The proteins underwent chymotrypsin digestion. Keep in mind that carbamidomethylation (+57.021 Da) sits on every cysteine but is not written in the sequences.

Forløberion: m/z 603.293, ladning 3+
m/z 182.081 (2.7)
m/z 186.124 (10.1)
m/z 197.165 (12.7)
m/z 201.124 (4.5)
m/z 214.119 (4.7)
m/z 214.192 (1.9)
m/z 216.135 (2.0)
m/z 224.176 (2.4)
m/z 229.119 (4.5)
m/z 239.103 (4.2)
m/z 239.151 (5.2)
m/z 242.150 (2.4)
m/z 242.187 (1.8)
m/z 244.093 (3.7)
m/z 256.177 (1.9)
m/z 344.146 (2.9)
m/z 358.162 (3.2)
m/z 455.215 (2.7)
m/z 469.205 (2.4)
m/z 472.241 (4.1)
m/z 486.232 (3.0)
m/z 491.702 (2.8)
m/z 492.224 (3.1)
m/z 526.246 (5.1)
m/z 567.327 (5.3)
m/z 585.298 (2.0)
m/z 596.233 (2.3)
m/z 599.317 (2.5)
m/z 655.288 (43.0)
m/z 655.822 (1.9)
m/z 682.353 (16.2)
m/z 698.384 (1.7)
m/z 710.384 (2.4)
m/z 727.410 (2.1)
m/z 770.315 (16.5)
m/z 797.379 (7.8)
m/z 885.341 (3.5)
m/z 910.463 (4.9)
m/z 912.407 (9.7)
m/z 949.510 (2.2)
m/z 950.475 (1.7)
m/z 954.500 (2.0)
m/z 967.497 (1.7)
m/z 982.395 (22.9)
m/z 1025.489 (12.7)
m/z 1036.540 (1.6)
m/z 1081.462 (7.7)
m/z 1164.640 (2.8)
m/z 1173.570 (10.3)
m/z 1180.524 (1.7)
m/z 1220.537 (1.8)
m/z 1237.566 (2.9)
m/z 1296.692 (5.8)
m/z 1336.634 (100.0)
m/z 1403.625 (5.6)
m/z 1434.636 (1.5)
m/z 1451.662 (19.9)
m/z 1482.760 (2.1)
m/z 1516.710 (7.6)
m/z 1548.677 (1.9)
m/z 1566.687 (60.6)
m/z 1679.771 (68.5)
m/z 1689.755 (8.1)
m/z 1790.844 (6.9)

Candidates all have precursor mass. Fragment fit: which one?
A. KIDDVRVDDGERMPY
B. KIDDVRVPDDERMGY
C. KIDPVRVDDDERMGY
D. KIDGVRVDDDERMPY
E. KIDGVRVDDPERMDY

The answer is B. Ion types: b and y; matched: 12 for A, 17 for B, 10 for C, 5 for D and 5 for E.

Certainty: almost certain
Explained peaks:
y1	182.081
int(ID-CO)	201.124
a2	214.192
b2-H2O	224.176
int(ID)	229.119
y2	239.103
b2	242.187
int(VR)	256.177
int(IDD)	344.146
b4-NH3	455.215
b4	472.241
int(DDVR)	486.232
y8(2+)	491.702
y4	526.246
y5	655.288
b6-NH3	710.384
b6	727.410
y6	770.315
y7	885.341
y8	982.395
y9	1081.462
y10-NH3	1220.537
y10	1237.566
y11	1336.634
y12-NH3	1434.636
y12	1451.662
y13-H2O	1548.677
y13	1566.687
y14	1679.771